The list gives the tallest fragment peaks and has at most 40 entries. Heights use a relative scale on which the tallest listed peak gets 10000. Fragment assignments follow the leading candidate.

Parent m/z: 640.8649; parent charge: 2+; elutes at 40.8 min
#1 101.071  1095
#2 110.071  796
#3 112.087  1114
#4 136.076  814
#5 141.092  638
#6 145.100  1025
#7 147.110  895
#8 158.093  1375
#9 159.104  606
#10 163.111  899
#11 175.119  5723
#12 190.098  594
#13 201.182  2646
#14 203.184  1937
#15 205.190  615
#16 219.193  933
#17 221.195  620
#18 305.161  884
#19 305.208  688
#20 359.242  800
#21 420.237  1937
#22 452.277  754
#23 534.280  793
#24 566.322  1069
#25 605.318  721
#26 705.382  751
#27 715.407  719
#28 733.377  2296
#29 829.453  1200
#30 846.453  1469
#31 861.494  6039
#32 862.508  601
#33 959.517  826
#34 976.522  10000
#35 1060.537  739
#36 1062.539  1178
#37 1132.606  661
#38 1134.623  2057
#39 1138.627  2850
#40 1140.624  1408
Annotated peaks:
imm Q	101.07
imm R-NH3	112.09
y1-NH3	158.09
y1	175.12
y2-NH3	305.16
b1	420.24
b3	534.28
b4	605.32
a5	705.38
b5	733.38
b6	846.45
y8	861.49
Best candidate: [+304.2054]-DGGAQLLFR
How sure: 0.85
Close rivals: [+304.2054]-FNVQELAR (0.10)
More than one peptide fits the precursor and some of the fragments.
Modifications: an iTRAQ 8-plex tag on the N-terminus | Molecular formula: C50[13C]7H93N16[15N]O16 | Error: -3.0 ppm | Backbone bonds with an ion: 6 of 8 | Precursor neutral mass: 1279.715 Da | Residues the ladder does not order: L7-F8

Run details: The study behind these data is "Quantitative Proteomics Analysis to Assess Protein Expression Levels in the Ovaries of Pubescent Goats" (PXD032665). Sample origin: Capra hircus. Recorded for this sample: strain: Anhui white goat; material: ovary; itraq mix: prepubertal and pubertal ovaries. Digestion: trypsin. Instrument for these spectra: Q Exactive HF.